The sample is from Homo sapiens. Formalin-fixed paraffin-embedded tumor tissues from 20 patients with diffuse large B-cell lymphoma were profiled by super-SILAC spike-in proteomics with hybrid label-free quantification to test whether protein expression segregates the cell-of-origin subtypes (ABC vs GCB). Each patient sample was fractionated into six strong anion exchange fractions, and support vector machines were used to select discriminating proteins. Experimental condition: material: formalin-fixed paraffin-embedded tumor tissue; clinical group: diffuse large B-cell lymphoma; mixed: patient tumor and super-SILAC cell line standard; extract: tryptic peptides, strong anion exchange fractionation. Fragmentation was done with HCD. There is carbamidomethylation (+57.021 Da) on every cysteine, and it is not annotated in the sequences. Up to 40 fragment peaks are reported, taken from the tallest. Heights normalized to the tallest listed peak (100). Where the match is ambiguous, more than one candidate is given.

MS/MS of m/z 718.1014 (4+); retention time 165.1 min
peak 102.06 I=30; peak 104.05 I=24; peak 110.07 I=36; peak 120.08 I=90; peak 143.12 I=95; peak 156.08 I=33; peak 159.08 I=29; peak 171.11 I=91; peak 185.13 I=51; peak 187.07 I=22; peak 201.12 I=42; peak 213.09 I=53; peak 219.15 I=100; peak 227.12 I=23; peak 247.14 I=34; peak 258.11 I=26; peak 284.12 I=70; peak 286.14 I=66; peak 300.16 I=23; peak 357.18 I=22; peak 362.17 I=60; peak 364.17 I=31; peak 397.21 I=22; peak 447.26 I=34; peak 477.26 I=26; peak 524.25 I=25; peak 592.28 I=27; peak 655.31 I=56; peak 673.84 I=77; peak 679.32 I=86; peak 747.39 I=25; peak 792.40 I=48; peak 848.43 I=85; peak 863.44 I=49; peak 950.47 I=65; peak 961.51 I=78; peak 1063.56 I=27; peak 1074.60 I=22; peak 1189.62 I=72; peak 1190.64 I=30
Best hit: VADALTNAVAHVDDMPN(deam)ALSALSDLHAH 95%
Elemental formula: C122H193N35O43S | Precursor mass error: +1.8 ppm | Cleavages seen: 13 of 27 | Protein match: Hemoglobin subunit alpha (HBA1, P69905) | Position in protein: 63-90 | Measured neutral mass: 2868.376 Da
Annotated peaks:
a2+	143.12
b2+	171.11
y6+	679.32
y13++	673.84
int. PN(deam)A	284.12
b3+	286.14
y9+	950.47
int. PN(deam)	213.09
int. AL	185.13
y8+	863.44
y7+	792.40
int. LS	201.12
immonium H	110.07
y1+	156.08
y3+	364.17
int. SA	159.08
y5+	592.28
int. ADA	258.11
y4+	477.26
immonium M	104.05
int. DAL	300.16
y2+	227.12
int. PN(deam)AL	397.21
b4+	357.18
int. AD	187.07